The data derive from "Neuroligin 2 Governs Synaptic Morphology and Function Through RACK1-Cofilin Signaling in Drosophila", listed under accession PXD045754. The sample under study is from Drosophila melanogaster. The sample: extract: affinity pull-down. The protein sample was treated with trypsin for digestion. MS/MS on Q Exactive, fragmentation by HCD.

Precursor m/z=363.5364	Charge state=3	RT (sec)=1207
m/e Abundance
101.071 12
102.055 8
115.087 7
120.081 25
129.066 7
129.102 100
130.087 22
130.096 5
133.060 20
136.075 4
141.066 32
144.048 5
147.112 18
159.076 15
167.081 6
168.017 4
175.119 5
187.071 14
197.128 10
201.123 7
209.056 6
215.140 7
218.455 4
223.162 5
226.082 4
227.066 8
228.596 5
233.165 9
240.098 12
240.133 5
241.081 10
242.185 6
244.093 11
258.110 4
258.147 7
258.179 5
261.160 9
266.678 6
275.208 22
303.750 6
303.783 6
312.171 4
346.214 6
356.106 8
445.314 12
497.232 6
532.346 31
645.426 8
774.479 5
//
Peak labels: 101.07 -> immonium Q | 102.06 -> immonium E | 129.10 -> y1-H2O+ | 130.09 -> y1-NH3+ | 147.11 -> y1+ | 159.08 -> a2+ | 187.07 -> b2+ | 223.16 -> y4++ | 240.13 -> int(ISG-H2O) | 258.15 -> int(ISG) | 258.18 -> y2-NH3+ | 266.68 -> y5++ | 275.21 -> y2+ | 445.31 -> y4+ | 532.35 -> y5+ | 645.43 -> y6+ | 774.48 -> y7+
Top hit: ADQEISGLKK (0.99)
Modifications: none; Molecular formula: C46H81N13O17; Calculated monoisotopic mass: 1087.5873 Da; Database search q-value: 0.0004; Observed mass: 1087.587 Da; Order taken from the database: A1-D2, G7-L8